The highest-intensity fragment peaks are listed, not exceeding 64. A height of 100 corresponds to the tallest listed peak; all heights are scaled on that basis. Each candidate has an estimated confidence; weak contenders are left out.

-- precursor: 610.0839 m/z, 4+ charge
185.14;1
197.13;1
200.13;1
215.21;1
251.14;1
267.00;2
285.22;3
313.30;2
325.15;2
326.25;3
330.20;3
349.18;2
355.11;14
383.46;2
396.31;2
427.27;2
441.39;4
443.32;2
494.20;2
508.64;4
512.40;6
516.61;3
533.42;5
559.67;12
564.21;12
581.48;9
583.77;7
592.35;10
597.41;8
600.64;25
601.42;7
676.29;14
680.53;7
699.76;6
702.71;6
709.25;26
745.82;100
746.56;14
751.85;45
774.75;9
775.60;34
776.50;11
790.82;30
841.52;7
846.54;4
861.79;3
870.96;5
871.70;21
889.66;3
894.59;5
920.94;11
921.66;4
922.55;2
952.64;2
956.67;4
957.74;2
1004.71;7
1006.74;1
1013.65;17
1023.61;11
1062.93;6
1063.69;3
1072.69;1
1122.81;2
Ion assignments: 512.40 is y4, 699.76 is y11 2+, 871.70 is y14 2+ +DLD, 581.48 is y14 3+, 920.94 is y15 2+ +V, 956.67 is y16 2+ +A, 1013.65 is y17 2+ +N, 676.29 is y17 3+, 1062.93 is y18 2+ +V, 709.25 is y18 3+, 751.85 is y19 3+ +Q, 775.60 is y20 3+ +A, 185.14 is b2 +IA, 313.30 is b3 +Q, 597.41 is b6 +VNA, 494.20 is y4-H2O, 1004.71 is y17-H2O 2+, 745.82 is y19-H2O 3+, 285.22 is a3
First choice: IAQVNAVDLDEVLNR[Label:13C(6)15N(4)]K[Label:13C(6)15N(2)]EDLEK[Label:13C(6)15N(2)] (firm)
Calculated mass: 2436.3070 Da
Mass error: -0.2 ppm
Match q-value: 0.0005
Species: Staphylococcus aureus

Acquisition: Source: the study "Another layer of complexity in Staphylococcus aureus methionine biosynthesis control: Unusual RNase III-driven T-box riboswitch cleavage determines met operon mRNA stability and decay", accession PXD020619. Organism of origin: Staphylococcus aureus subsp. aureus str. Newman. Sample details: strain: Newman; material: cells; medium: chemically defined medium without methionine; treatment: methionine addition after methionine deprivation; dose: 10 mM methionine. Digestion enzyme: trypsin. Low-resolution MS/MS; allow 0.5 m/z on fragment masses.